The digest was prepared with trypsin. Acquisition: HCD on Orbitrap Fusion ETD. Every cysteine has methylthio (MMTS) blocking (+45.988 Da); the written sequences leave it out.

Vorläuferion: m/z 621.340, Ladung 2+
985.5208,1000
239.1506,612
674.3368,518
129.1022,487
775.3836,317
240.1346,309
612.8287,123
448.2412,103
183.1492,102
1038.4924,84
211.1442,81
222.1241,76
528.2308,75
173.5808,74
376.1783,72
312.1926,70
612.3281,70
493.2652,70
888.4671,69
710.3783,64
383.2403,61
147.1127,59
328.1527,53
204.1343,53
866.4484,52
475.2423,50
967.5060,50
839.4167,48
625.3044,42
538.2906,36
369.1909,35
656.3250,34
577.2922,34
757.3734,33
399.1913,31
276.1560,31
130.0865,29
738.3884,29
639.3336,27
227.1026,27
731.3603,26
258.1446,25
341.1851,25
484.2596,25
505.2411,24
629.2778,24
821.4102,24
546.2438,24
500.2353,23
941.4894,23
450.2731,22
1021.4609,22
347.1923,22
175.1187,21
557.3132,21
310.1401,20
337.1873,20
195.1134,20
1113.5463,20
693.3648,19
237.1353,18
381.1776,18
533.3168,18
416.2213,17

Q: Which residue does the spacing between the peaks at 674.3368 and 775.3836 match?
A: gap=101.0468; residue=threonine (T); residue mass=101.0477

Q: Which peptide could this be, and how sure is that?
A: QKPITPETAEK
Confidence: near certain, 99%

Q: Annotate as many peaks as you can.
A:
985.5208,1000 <y9>
239.1506,612 <b2-H2O>
674.3368,518 <y6>
129.1022,487 <y1-H2O>
775.3836,317 <y7>
240.1346,309 <b2-NH3>
612.8287,123 <p-NH3++>
448.2412,103 <y4>
183.1492,102 <PI-CO internal>
1038.4924,84 <?>
211.1442,81 <PI internal>
222.1241,76 <?>
528.2308,75 <PETAE internal>
173.5808,74 <?>
376.1783,72 <?>
312.1926,70 <PIT internal>
612.3281,70 <?>
493.2652,70 <y9++>
888.4671,69 <y8>
710.3783,64 <?>
383.2403,61 <?>
147.1127,59 <y1>
328.1527,53 <TPE internal>
204.1343,53 <?>
866.4484,52 <?>
475.2423,50 <?>
967.5060,50 <y9-H2O>
839.4167,48 <?>
625.3044,42 <?>
538.2906,36 <PITPE internal>
369.1909,35 <?>
656.3250,34 <y6-H2O>
577.2922,34 <?>
757.3734,33 <y7-H2O>
399.1913,31 <PETA internal>
276.1560,31 <y2>
130.0865,29 <y1-NH3>
738.3884,29 <?>
639.3336,27 <PITPET internal>
227.1026,27 <PE internal>
731.3603,26 <?>
258.1446,25 <y2-H2O>
341.1851,25 <?>
484.2596,25 <y9-H2O++>
505.2411,24 <?>
629.2778,24 <?>
821.4102,24 <?>
546.2438,24 <?>
500.2353,23 <?>
941.4894,23 <?>
450.2731,22 <b4-NH3>
1021.4609,22 <?>
347.1923,22 <y3>
175.1187,21 <?>
557.3132,21 <y10++>
310.1401,20 <TPE-H2O internal>
337.1873,20 <b3-NH3>
195.1134,20 <?>
1113.5463,20 <?>
693.3648,19 <?>
237.1353,18 <?>
381.1776,18 <?>
533.3168,18 <?>
416.2213,17 <?>
Probably co-isolated: RPDQQLQGDGK/2 at m/z 621.31, with y2 204.13, b3 369.19, b5 625.30, b6 738.39, b7 866.45, b9 1038.49